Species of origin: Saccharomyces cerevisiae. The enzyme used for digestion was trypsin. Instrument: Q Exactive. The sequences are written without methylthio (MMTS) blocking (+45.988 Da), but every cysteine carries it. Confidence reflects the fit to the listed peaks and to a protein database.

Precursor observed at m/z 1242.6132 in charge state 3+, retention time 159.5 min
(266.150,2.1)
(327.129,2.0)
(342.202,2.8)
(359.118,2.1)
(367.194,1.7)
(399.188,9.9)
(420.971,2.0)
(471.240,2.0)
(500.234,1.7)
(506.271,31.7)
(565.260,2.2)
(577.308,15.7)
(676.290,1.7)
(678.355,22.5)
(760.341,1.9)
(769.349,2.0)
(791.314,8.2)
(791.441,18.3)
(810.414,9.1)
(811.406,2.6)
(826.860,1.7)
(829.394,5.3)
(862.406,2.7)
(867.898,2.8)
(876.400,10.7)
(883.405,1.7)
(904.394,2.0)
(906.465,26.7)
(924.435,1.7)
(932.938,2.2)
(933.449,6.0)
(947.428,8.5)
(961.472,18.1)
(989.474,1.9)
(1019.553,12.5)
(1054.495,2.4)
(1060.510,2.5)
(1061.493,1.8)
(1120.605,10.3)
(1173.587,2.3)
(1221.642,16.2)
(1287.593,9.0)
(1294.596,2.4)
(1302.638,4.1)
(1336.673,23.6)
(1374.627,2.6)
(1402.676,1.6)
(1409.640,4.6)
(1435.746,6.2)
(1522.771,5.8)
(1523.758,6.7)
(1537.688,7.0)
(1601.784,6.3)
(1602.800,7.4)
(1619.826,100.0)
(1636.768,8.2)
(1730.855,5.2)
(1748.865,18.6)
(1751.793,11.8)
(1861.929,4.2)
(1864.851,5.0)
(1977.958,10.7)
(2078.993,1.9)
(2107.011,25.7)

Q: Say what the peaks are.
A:
506.271 y4
577.308 y5 +A
678.355 y6 +T
791.441 y7 +I
906.465 y8 +D
1019.553 y9 +I
1120.605 y10 +T
1221.642 y11 +T
1336.673 y12 +D
1435.746 y13 +V
1522.771 y14 +S
1619.826 y15 +P
810.414 y15(2+)
1748.865 y16 +E
1861.929 y17 +L
961.472 b8
1287.593 b11 +PND
1374.627 b12 +S
1537.688 b13 +Y
769.349 b13(2+)
1636.768 b14 +V
1751.793 b15 +D
876.400 b15(2+)
1864.851 b16 +L
932.938 b16(2+)
1977.958 b17 +L
989.474 b17(2+)
2107.011 b18 +E
1602.800 y15-NH3
1730.855 y16-H2O
760.341 b13-H2O(2+)
924.435 b16-NH3(2+)
1294.596 b23-H2O(2+)
1601.784 b29-H2O(2+)
2078.993 a18
327.129 internal PND
342.202 internal DLL
359.118 internal NED
399.188 internal PSVD
500.234 internal PSVDT
676.290 internal PNDSYV

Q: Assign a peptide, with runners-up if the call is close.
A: VNEDSFLRPNDSYVDLLEPSVDTTIDITAPYAR 99%

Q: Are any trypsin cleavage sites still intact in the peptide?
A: The peptide contains none.

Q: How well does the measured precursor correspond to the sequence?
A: Since the calculated m/z is 1242.6109, the error works out to +1.9 ppm.

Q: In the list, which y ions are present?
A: y4, y5, y6, y7, y8, y9, y10, y11, y12, y13, y14, y15, y16 and y17.